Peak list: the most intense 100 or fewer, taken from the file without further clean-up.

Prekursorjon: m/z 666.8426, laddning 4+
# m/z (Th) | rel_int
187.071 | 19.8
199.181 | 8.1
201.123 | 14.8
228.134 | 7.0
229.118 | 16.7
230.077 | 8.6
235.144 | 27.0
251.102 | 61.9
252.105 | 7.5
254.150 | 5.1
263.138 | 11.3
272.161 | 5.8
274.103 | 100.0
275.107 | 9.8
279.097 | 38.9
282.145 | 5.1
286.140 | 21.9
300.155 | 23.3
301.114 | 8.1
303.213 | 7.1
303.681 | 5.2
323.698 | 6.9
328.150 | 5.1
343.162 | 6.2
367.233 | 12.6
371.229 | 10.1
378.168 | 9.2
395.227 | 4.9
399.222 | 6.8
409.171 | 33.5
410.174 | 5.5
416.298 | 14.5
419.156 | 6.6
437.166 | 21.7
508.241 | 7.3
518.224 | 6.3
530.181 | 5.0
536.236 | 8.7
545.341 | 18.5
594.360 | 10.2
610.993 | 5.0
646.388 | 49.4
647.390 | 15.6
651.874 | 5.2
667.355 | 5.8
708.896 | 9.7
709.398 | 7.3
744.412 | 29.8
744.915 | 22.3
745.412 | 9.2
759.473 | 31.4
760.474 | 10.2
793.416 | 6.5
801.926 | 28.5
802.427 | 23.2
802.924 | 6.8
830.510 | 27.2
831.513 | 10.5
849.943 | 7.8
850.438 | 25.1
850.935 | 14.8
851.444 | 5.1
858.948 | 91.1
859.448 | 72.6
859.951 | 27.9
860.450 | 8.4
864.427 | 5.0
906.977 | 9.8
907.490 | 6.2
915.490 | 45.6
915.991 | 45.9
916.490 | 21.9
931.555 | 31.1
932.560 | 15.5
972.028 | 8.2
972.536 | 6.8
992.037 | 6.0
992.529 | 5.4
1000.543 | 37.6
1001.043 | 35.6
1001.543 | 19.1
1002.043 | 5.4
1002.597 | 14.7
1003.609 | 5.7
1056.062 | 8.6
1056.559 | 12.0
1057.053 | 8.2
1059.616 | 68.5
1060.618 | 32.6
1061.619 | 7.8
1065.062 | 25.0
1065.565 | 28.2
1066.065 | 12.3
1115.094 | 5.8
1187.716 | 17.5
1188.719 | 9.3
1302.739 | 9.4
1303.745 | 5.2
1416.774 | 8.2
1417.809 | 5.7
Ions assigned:
* 303.213 = y2+
* 416.298 = y3+
* 545.341 = y4+
* 646.388 = y5+
* 323.698 = y5++
* 759.473 = y6+
* 830.510 = y7+
* 931.555 = y8+
* 1002.597 = y9+
* 1059.616 = y10+
* 1187.716 = y11+
* 594.360 = y11++
* 1302.739 = y12+
* 651.874 = y12++
* 1416.774 = y13+
* 708.896 = y13++
* 744.412 = y14++
* 801.926 = y15++
* 858.948 = y16++
* 915.490 = y17++
* 972.028 = y18++
* 1000.543 = y19++
* 1065.062 = y20++
* 274.103 = b3+
* 437.166 = b4+
* 536.236 = b5+
* 793.416 = y15-NH3++
* 849.943 = y16-H2O++
* 850.438 = y16-NH3++
* 906.977 = y17-NH3++
* 992.037 = y19-NH3++
* 1056.062 = y20-H2O++
* 419.156 = b4-H2O+
* 518.224 = b5-H2O+
* 409.171 = a4+
* 508.241 = a5+
* 187.071 = internal AD
* 201.123 = internal VE-CO
* 228.134 = internal IN
* 229.118 = internal VE
* 230.077 = internal ND
* 235.144 = internal YV-CO
* 251.102 = internal DY-CO
* 263.138 = internal YV
* 279.097 = internal DY
* 282.145 = internal EGL-H2O
* 286.140 = internal VEG
* 300.155 = internal EGL
* 301.114 = internal NDA
* 343.162 = internal IND
* 371.229 = internal EIK
* 378.168 = internal DYV
* 399.222 = internal VEGL
* 252.105 = internal DY-CO isotope
* 275.107 = b3+ isotope
* 410.174 = a4+ isotope
* 647.390 = y5+ isotope
* 709.398 = y13++ isotope
* 744.915 = y14++ isotope
* 745.412 = y14++ 2nd isotope
* 760.474 = y6+ isotope
* 802.427 = y15++ isotope
* 802.924 = y15++ 2nd isotope
* 831.513 = y7+ isotope
* 850.935 = y16-NH3++ isotope
* 859.448 = y16++ isotope
* 859.951 = y16++ 2nd isotope
* 860.450 = y16++ 3rd isotope
* 915.991 = y17++ isotope
* 916.490 = y17++ 2nd isotope
* 932.560 = y8+ isotope
* 972.536 = y18++ isotope
* 1001.043 = y19++ isotope
* 1001.543 = y19++ 2nd isotope
* 1002.043 = y19++ 3rd isotope
* 1056.559 = y20-H2O++ isotope
* 1057.053 = y20-H2O++ 2nd isotope
* 1060.618 = y10+ isotope
* 1061.619 = y10+ 2nd isotope
* 1065.565 = y20++ isotope
* 1066.065 = y20++ 2nd isotope
* 1188.719 = y11+ isotope
* 1303.745 = y12+ isotope
Peptide candidates:
#1 SADYVEGLINDANDKGATALTEIKR, near certain, 99%
Mods: none | Monoisotopic mass: 2663.3402 Da | Share of listed intensity explained: 94%

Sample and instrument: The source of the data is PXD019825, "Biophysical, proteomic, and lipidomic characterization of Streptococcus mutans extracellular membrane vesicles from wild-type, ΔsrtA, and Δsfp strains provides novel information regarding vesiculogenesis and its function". Sample source (organism): Streptococcus mutans serotype C. Sample details: material: cytoplasmic membrane; medium: Terleckyj defined medium; genotype: wild type. Proteins were cut into peptides with trypsin. Spectrometer: Q Exactive HF.